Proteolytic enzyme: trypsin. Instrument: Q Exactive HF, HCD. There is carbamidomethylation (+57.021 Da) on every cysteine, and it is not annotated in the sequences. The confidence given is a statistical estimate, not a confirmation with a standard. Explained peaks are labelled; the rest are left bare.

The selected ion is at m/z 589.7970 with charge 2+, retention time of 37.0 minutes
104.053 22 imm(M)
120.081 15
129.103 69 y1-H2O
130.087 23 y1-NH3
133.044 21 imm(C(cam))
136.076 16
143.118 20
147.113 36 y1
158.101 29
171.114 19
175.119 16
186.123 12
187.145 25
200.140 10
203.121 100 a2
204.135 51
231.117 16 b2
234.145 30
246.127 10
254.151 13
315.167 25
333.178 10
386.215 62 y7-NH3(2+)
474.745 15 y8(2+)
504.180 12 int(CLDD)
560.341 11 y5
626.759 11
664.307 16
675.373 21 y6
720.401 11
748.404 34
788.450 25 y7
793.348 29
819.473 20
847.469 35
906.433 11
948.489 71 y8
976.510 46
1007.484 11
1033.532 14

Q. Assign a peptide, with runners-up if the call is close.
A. MVCLDDVAKK, high

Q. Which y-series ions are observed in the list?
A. y1, y5, y6, y7 and y8.